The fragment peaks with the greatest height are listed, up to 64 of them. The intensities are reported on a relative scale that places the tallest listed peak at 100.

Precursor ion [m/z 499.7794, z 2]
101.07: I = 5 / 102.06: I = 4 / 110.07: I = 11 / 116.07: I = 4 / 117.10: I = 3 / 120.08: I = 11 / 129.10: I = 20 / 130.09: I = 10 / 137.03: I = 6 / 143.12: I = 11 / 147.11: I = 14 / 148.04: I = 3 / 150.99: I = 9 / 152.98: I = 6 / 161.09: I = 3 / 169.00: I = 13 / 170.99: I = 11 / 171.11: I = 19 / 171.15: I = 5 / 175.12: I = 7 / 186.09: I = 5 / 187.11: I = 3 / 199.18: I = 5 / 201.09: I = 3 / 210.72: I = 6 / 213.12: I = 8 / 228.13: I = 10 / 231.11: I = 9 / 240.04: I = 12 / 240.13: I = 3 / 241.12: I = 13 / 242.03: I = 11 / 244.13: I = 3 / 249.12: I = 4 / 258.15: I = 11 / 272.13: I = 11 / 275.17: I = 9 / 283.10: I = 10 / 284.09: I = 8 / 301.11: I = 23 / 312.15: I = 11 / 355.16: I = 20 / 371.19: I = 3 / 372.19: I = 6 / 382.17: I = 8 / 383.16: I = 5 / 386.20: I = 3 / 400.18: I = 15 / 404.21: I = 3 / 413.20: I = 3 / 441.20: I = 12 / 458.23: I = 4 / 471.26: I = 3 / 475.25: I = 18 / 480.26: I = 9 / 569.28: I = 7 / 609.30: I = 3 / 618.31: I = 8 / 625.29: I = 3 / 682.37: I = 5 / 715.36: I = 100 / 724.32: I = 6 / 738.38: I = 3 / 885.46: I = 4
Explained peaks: imm. Q (101.07) | imm. E (102.06) | y1-H2O (129.10) | y1-NH3 (130.09) | a2 (143.12) | y1 (147.11) | b2 (171.11) | y2-NH3 (258.15) | y2 (275.17) | int PE(+14.02)A (312.15) | y3-H2O (386.20) | y3 (404.21) | int PE(+14.02)AE (441.20) | y4-NH3 (458.23) | y4 (475.25) | y5 (618.31) | y6 (715.36) | y8 (885.46)
Leading candidate: LGIPE(+14.02)AEQK
Confidence in the match: 90%
Mods: methylation on E5
Theoretical neutral mass: 997.5444 Da
Precursor error: -0.2 ppm
Source protein: Iron-sulfur cluster assembly protein SufB (sufB, O32162)
Protein positions: 106-114
Organism: Bacillus subtilis
Stretches of unproven order: none

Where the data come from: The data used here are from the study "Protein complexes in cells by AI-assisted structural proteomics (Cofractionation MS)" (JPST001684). Species: Bacillus subtilis subsp. subtilis str. 168. Conditions of this sample: strain: 168. enzyme=trypsin. Source instrument: Q Exactive.